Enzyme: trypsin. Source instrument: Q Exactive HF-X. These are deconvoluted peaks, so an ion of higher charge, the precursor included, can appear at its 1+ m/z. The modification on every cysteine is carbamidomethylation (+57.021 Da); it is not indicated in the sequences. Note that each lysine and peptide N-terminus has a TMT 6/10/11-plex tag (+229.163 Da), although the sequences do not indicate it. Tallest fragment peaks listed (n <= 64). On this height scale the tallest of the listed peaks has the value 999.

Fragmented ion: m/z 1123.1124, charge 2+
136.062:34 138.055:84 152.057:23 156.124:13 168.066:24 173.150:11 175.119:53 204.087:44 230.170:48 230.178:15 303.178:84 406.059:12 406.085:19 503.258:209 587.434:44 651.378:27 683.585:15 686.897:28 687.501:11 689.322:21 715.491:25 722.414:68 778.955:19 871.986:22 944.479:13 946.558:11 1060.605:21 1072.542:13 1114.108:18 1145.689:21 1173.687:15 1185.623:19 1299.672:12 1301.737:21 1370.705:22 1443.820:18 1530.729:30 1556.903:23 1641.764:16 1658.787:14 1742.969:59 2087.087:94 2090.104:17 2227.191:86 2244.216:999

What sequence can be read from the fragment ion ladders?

The neutral mass is 2244.210 Da for the 2+ precursor at m/z 1123.1124.

Here is the y series, read from the C-terminus and starting from water plus a proton (19.018):
y1 175.119: +156.101 = R
y2 303.178: +128.059 = Q
y4 503.258: +200.080 = a gap that fits A + E (order open)
y? 689.322: +186.064 = a gap that fits W, or A + D, or E + G (order open)
y? 944.479: +255.157 = a gap that fits R + V (order open)
y? 1072.542: +128.063 = Q
y? 1185.623: +113.081 = L/I
y? 1299.672: +114.049 = N
y? 1370.705: +71.033 = A
y? 1530.729: +160.024 = C(+57.02)
y? 1658.787: +128.058 = Q
Spacing between the final y ion and MH+: 586.43 = K(+229.16) with the terminal +229.16

b series (read from the N-terminus; start 1.007, a proton):
b1 587.434: +586.427 = K(+229.16) with the terminal +229.16
b2 715.491: +128.057 = Q
b4 946.558: +231.067 = a gap that fits A + C(+57.02) (order open)
b5 1060.605: +114.047 = N
b6 1173.687: +113.082 = L/I
b7 1301.737: +128.050 = Q
b9 1443.820: +142.083 = tentatively A + A
b10 1556.903: +113.083 = L/I
b? 1742.969: +186.066 = a gap that fits W, or A + D, or E + G (order open)

Reading, N- to C-terminus: KQCANLQ[142.083 Da]L[186.066 Da][200.080 Da]QR (unresolved stretches are given as masses). Mass does not tell L from I, so L stands for either.

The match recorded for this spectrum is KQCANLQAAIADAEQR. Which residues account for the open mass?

142.083 = AA (calculated 142.074)
186.066 = AD (calculated 186.064)
200.080 = AE (calculated 200.080)
Its calculated mass is 2244.205 Da, and the precursor gives 2244.210.

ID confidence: 0.99
Interpreted peaks: y4 = 503.258; y2 = 303.178; b9²⁺ = 722.414; b12 = 1742.969; y1 = 175.119; tag ion = 230.170; b1 = 587.434; y14 = 1530.729; b8²⁺ = 686.897; b2 = 715.491; b10 = 1556.903; b12²⁺ = 871.986; y13 = 1370.705; y6 = 689.322; a6 = 1145.689; b7 = 1301.737; b5 = 1060.605; y11 = 1185.623; b10²⁺ = 778.955; b9 = 1443.820; parent-H2O²⁺ = 1114.108; y15-NH3 = 1641.764; b6 = 1173.687; y15 = 1658.787; y10 = 1072.542; y9 = 944.479; y12 = 1299.672; b4 = 946.558; a2 = 687.501